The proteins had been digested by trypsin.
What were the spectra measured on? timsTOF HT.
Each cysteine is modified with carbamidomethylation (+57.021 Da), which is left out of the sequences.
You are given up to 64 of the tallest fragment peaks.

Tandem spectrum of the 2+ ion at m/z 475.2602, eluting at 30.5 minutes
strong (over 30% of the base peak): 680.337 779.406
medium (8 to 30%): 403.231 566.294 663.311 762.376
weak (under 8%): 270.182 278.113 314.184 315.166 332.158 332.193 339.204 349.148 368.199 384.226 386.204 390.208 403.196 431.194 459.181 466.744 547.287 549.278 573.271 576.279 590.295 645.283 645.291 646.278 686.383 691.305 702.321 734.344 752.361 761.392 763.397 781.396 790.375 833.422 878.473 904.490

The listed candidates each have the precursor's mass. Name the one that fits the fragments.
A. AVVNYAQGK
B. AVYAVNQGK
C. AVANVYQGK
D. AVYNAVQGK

AVVNYAQGK, choice A.

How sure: high, 99%
Assigned peaks:
* 332.193 = y3
* 403.231 = y4
* 566.294 = y5
* 680.337 = y6
* 779.406 = y7
* 390.208 = y7^2+
* 878.473 = y8
* 270.182 = b3
* 384.226 = b4
* 547.287 = b5
* 314.184 = y3-H2O
* 315.166 = y3-NH3
* 386.204 = y4-NH3
* 663.311 = y6-NH3
* 332.158 = y6-NH3^2+
* 762.376 = y7-NH3
* 466.744 = parent-NH3^2+
* 278.113 = internal NY